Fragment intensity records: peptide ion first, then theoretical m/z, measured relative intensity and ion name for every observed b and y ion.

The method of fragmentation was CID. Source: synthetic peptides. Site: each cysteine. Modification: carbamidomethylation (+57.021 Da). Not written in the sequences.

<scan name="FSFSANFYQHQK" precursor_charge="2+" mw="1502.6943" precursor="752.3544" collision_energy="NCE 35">
<peak_mz>235.108 275.171 382.176 412.230 469.208 482.735 518.254 540.245 540.289 561.770 615.272 635.304 654.288 678.820 679.302 703.352 801.357 850.421 964.420 964.464 1035.501 1092.479 1122.533 1229.537 1269.601 1356.633 1357.596</peak_mz>
<y>0.054 0.099 0.028 0.259 0.052 0.040 0.054 0.256 0.256 0.303 0.021 0.946 0.078 0.441 0.441 0.681 0.066 0.540 1.000 1.000 0.454 0.072 0.461 0.407 0.129 0.016 0.190</y>
<ion>"b2" "y2" "b3" "y3" "b4" "y7^2" "y8^2" "b5" "y4" "y9^2" "b10^2" "y10^2" "b6" "y11^2" "b11^2" "y5" "b7" "y6" "b8" "y7" "y8" "b9" "y9" "b10" "y10" "y11" "b11"</ion>
</scan>

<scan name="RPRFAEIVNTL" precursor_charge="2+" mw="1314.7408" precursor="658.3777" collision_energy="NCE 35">
<peak_mz>233.150 254.161 347.193 379.209 410.262 435.751 446.261 485.285 542.307 557.331 559.345 592.830 628.368 757.410 759.425 870.494 906.493 969.563 1062.594 1083.606 1159.647 1184.653</peak_mz>
<y>0.032 0.100 0.019 0.188 0.118 0.153 0.033 0.195 0.439 0.115 0.067 1.000 0.087 0.072 0.030 0.065 0.004 0.076 0.151 0.007 0.069 0.023</y>
<ion>"y2" "b2" "y3" "b6^2" "b3" "b7^2" "y4" "b8^2" "b9^2" "b4" "y5" "b10^2" "b5" "b6" "y7" "b7" "y8" "b8" "y9" "b9" "y10" "b10"</ion>
</scan>

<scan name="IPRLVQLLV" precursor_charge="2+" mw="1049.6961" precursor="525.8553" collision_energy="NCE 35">
<peak_mz>211.144 231.170 240.668 344.254 354.232 367.245 410.774 420.787 467.316 469.313 472.313 480.329 571.381 579.398 684.465 707.456 820.540 840.567 933.624 937.619</peak_mz>
<y>0.002 0.069 0.001 0.014 0.062 0.025 0.590 0.001 1.000 0.026 0.034 0.016 0.002 0.048 0.003 0.120 0.381 0.005 0.034 0.005</y>
<ion>"b2" "y2" "b4^2" "y3" "b6^2" "b3" "b7^2" "y7^2" "b8^2" "y8^2" "y4" "b4" "y5" "b5" "y6" "b6" "b7" "y7" "b8" "y8"</ion>
</scan>

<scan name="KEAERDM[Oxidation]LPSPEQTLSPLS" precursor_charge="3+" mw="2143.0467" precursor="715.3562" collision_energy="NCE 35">
<peak_mz>219.134 258.145 316.187 329.182 365.180 403.219 458.225 495.240 516.303 587.282 614.326 617.350 635.808 700.330 729.353 745.409 764.359 814.883 843.922 871.425 874.452 876.388 908.443 914.941 963.467 971.504 989.472 1008.483 1020.009 1058.536 1086.525 1155.589 1173.557 1268.673 1399.652 1415.709 1530.736</peak_mz>
<y>0.005 0.009 0.114 0.016 0.009 0.069 0.017 0.023 0.015 0.085 0.070 0.032 0.026 0.079 0.014 0.014 0.051 0.036 0.010 0.371 0.032 0.041 0.085 1.000 0.039 0.032 0.018 0.153 0.076 0.009 0.008 0.015 0.006 0.002 0.001 0.001 0.001</y>
<ion>"y2" "b2" "y3" "b3" "b6^2" "y4" "b4" "b8^2" "y5" "b10^2" "b5" "y6" "b11^2" "b12^2" "b6" "y7" "b13^2" "b14^2" "y15^2" "b15^2" "y8" "b7" "y16^2" "b16^2" "b17^2" "y9" "b8" "y18^2" "b18^2" "y10" "b9" "y11" "b10" "y12" "b12" "y13" "y14"</ion>
</scan>

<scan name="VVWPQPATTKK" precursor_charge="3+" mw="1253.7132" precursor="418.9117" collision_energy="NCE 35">
<peak_mz>138.108 147.113 199.144 239.155 274.674 275.208 323.200 376.255 385.223 387.229 435.756 477.303 482.276 528.795 548.340 578.330 610.335 645.393 707.388 773.452 778.425 870.504 879.472 980.520</peak_mz>
<y>0.001 0.002 0.083 0.002 0.001 0.001 0.012 0.003 0.016 0.005 0.087 0.006 0.001 1.000 0.001 0.052 0.004 0.014 0.001 0.001 0.001 0.001 0.001 0.001</y>
<ion>"y2^2" "y1" "b2" "y4^2" "y5^2" "y2" "y6^2" "y3" "b3" "y7^2" "y8^2" "y4" "b4" "y9^2" "y5" "y10^2" "b5" "y6" "b6" "y7" "b7" "y8" "b8" "b9"</ion>
</scan>

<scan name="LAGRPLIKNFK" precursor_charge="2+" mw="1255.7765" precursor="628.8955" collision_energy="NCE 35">
<peak_mz>185.128 242.150 248.156 294.181 325.205 361.240 398.251 408.224 425.287 430.274 482.309 495.304 508.324 536.319 572.353 608.388 649.403 721.472 762.487 849.567 859.540 963.610 1015.641 1072.663 1110.678 1143.700</peak_mz>
<y>0.020 0.056 0.099 0.222 0.050 0.055 0.412 0.397 0.352 0.123 0.572 0.101 0.248 0.515 0.297 0.378 0.120 0.717 0.057 1.000 0.383 0.501 0.133 0.033 0.380 0.015</y>
<ion>"b2" "b3" "b5^2" "y2" "y5^2" "b7^2" "b4" "y3" "b8^2" "y7^2" "b9^2" "b5" "y8^2" "y4" "y10^2" "b6" "y5" "b7" "y6" "b8" "y7" "b9" "y8" "y9" "b10" "y10"</ion>
</scan>

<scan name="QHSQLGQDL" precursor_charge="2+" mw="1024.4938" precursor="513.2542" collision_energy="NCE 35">
<peak_mz>241.111 247.129 266.125 297.653 326.164 353.157 375.187 390.193 432.209 447.707 449.225 481.215 545.293 594.299 651.321 673.352 760.384 779.379 894.406 897.442</peak_mz>
<y>0.001 0.340 0.030 0.001 0.019 0.024 0.055 0.054 0.258 1.000 0.033 0.200 0.157 0.440 0.096 0.018 0.051 0.469 0.095 0.025</y>
<ion>"b4^2" "y2" "b2" "b5^2" "b6^2" "b3" "y3" "b7^2" "y4" "b8^2" "y8^2" "b4" "y5" "b5" "b6" "y6" "y7" "b7" "b8" "y8"</ion>
</scan>

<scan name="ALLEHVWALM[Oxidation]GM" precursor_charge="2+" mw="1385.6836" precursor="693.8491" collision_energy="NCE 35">
<peak_mz>207.080 298.213 332.195 354.115 425.235 427.255 460.753 467.199 517.295 538.236 545.246 564.314 590.813 601.788 619.324 658.331 663.382 724.316 823.384 849.462 920.499 960.443 1033.583 1089.486 1180.618 1202.570 1237.640</peak_mz>
<y>0.021 0.015 0.040 0.448 0.005 0.009 0.009 0.280 0.059 0.431 0.030 0.038 0.968 0.086 0.284 0.023 0.211 0.147 0.034 0.696 0.582 0.027 1.000 0.047 0.196 0.034 0.023</y>
<ion>"y2" "b3" "b6^2" "y3" "b7^2" "b4" "b8^2" "y4" "b9^2" "y5" "y9^2" "b5" "b10^2" "y10^2" "b11^2" "y11^2" "b6" "y6" "y7" "b7" "b8" "y8" "b9" "y9" "b10" "y10" "b11"</ion>
</scan>

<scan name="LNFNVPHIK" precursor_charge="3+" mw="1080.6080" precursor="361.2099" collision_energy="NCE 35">
<peak_mz>130.602 147.113 199.132 228.134 247.658 260.197 297.192 354.214 375.203 397.256 411.716 484.769 489.246 494.309 588.314 593.377 685.367 707.420 822.426 854.488</peak_mz>
<y>0.024 0.057 0.007 0.592 0.159 0.048 0.092 0.033 0.050 0.038 0.013 1.000 0.204 0.911 0.016 0.149 0.001 0.115 0.019 0.002</y>
<ion>"y2^2" "y1" "y3^2" "b2" "y4^2" "y2" "y5^2" "y6^2" "b3" "y3" "b7^2" "y8^2" "b4" "y4" "b5" "y5" "b6" "y6" "b7" "y7"</ion>
</scan>

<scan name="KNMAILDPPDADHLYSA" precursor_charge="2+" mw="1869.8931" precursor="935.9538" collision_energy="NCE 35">
<peak_mz>340.150 374.186 442.239 445.223 446.196 453.234 543.249 548.279 558.307 590.293 641.311 657.304 671.391 705.320 709.840 713.846 749.365 766.382 776.357 786.418 814.885 847.914 871.906 883.471 891.384 891.430 980.523 988.437 1085.490 1095.550 1166.587 1200.517 1281.614 1313.601 1418.673 1426.685 1497.722 1531.757 1628.762 1742.805</peak_mz>
<y>0.003 0.002 0.001 0.009 0.001 0.003 0.009 0.001 0.036 0.021 0.003 0.002 0.054 0.005 0.038 0.001 0.006 0.087 0.027 0.801 0.003 0.177 0.014 0.010 0.099 0.099 0.002 0.015 1.000 0.026 0.006 0.055 0.018 0.043 0.008 0.014 0.007 0.004 0.007 0.004</y>
<ion>"y3" "b3" "b8^2" "b4" "y8^2" "y4" "y10^2" "b10^2" "b5" "y5" "b12^2" "y12^2" "b6" "y6" "b13^2" "y13^2" "y14^2" "b14^2" "y7" "b7" "y15^2" "b15^2" "y16^2" "b8" "y8" "b16^2" "b9" "y9" "y10" "b10" "b11" "y11" "b12" "y12" "b13" "y13" "y14" "b14" "y15" "y16"</ion>
</scan>

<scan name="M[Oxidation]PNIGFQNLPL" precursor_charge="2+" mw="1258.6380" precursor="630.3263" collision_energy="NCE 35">
<peak_mz>229.155 245.095 342.239 359.138 456.282 472.222 529.244 584.340 676.312 731.409 788.430 804.371 901.514 918.414 1015.557 1031.498 1112.610 1128.551</peak_mz>
<y>0.548 0.011 0.023 0.006 0.014 0.036 0.024 0.065 0.063 0.006 0.006 0.040 0.011 0.070 0.042 1.000 0.005 0.004</y>
<ion>"y2" "b2" "y3" "b3" "y4" "b4" "b5" "y5" "b6" "y6" "y7" "b7" "y8" "b8" "y9" "b9" "y10" "b10"</ion>
</scan>

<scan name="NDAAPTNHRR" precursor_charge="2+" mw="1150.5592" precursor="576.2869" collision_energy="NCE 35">
<peak_mz>175.119 230.077 301.114 331.220 342.188 372.151 390.715 411.180 426.233 461.752 468.279 469.204 489.231 519.265 570.252 582.322 683.370 684.295 780.422 821.354 851.459 922.497 977.455</peak_mz>
<y>0.024 0.031 0.047 0.010 0.007 0.022 0.054 0.024 0.050 1.000 0.024 0.019 0.011 0.054 0.025 0.005 0.010 0.016 0.040 0.011 0.010 0.004 0.053</y>
<ion>"y1" "b2" "b3" "y2" "y5^2" "b4" "y6^2" "b8^2" "y7^2" "y8^2" "y3" "b5" "b9^2" "y9^2" "b6" "y4" "y5" "b7" "y6" "b8" "y7" "y8" "b9"</ion>
</scan>

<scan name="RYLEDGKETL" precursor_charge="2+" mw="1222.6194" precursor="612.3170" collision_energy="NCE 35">
<peak_mz>274.158 331.671 367.677 431.725 433.256 490.287 496.246 534.266 547.309 562.298 662.336 677.325 734.347 791.378 862.442 904.462 991.484 1067.526 1092.532</peak_mz>
<y>0.001 0.002 0.003 0.027 0.142 0.026 0.699 0.018 1.000 0.326 0.072 0.890 0.275 0.017 0.616 0.011 0.223 0.019 0.003</y>
<ion>"y5^2" "y6^2" "b6^2" "b7^2" "b3" "y4" "b8^2" "y9^2" "y5" "b4" "y6" "b5" "b6" "y7" "b7" "y8" "b8" "y9" "b9"</ion>
</scan>